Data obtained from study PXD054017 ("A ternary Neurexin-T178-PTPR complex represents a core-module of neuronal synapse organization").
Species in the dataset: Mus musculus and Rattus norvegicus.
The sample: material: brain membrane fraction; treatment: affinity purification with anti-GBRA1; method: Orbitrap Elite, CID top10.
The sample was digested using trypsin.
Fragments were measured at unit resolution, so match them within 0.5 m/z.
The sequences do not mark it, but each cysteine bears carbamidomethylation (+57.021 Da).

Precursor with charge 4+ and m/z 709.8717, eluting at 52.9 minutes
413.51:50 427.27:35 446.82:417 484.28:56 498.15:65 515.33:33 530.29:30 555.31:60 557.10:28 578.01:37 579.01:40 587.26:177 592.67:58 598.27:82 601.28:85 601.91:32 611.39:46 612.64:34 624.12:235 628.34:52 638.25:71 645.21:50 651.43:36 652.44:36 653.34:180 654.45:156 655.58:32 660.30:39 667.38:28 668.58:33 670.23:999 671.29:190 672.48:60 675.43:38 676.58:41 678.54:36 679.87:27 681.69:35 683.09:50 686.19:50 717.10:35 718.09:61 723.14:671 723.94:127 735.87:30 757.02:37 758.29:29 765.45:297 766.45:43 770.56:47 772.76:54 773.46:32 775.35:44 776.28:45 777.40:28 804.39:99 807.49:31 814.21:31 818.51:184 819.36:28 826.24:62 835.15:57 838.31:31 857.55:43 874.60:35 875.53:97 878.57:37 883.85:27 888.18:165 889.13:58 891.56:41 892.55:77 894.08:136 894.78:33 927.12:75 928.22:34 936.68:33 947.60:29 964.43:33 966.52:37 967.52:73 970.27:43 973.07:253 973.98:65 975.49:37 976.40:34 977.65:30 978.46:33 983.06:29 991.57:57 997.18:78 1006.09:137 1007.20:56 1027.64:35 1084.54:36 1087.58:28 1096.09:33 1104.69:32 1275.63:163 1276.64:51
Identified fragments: {"515.33": "y4", "892.55": "y7", "446.82": "y7++", "1104.69": "y9", "601.28": "y10++", "765.45": "y13++", "624.12": "y16+++", "723.14": "y19+++", "804.39": "y22+++", "555.31": "b7", "670.23": "b8", "967.52": "b11", "818.51": "b17++", "973.07": "b20++", "653.34": "b8-NH3", "875.53": "y7-NH3 or y25+++", "888.18": "b26+++ or y26-H2O+++", "671.29": "b8 M+1"}
Interpretation: RGGGVGADPAEALRPACPPDYTLALRR
Conf.: 99%
Not ruled out: none
Molecular formula: C121H198N40O37S; Calculated mass: 2835.4562 Da; Precursor error: +0.5 ppm; Matched intensity: 50%; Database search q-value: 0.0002